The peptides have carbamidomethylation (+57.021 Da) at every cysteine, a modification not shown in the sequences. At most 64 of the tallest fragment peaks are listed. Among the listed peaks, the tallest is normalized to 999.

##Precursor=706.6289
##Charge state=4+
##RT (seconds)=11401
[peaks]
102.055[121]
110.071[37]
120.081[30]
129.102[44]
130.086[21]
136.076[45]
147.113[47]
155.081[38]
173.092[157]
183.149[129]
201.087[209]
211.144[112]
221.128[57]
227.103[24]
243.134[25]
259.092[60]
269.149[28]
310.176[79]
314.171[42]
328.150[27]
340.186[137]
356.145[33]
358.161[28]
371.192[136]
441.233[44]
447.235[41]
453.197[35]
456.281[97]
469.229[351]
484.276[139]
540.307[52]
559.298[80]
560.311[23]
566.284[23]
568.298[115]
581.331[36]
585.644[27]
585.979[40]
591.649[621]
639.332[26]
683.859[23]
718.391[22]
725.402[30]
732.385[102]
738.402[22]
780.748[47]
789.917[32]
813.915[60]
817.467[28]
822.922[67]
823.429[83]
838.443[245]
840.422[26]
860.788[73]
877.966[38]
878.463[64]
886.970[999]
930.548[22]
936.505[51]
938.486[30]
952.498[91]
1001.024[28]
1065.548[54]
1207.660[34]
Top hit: AELGIPLEEVPPEEINYLTRIHYK, probability 0.99
Mods: none
Molecular formula: C130H203N31O39
Calculated monoisotopic mass: 2822.4854 Da
Mass error: +0.4 ppm
Cleavages seen: 18 of 23
Source protein: Isopentenyl-diphosphate Delta-isomerase 1 (IDI1, Q13907)
Species: Homo sapiens
Measured neutral mass: 2822.486 Da
Fragment annotation: 886.970 (y_14(2+)); 591.649 (y_14(3+)); 469.229 (internal PLEE); 838.443 (y_13(2+)); 201.087 (b_2); 173.092 (a_2); 484.276 (b_5); 340.186 (internal PLE); 371.192 (b_4); 183.149 (internal IP-28); 102.055 (imm E); 568.298 (internal PLEEV); 211.144 (internal IP); 456.281 (a_5); 952.498 (b_9); 559.298 (y_13(3+)); 310.176 (y_2); 878.463 (y_14-17(2+)); 259.092 (internal EE); 1065.548 (y_17(2+)); 936.505 (y_15(2+)); 147.113 (y_1); 780.748 (y_19(3+)); 136.076 (imm Y); 129.102 (y_1-18); 314.171 (b_3); 447.235 (y_3); 877.966 (y_14-18(2+)); 110.071 (imm H); 581.331 (b_6); 453.197 (internal PPEE); 1207.660 (y_9); 356.145 (internal PEE); 789.917 (y_12(2+)); 725.402 (y_11(2+)); 1001.024 (y_16(2+)); 817.467 (y_6); 358.161 (internal EEV); 243.134 (internal EL); 227.103 (internal PE); 566.284 (internal PPEEI); 930.548 (y_7); 130.086 (y_1-17)

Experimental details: Source species: Homo sapiens. Peptides were produced with trypsin as the protease. Precursors were fragmented using HCD.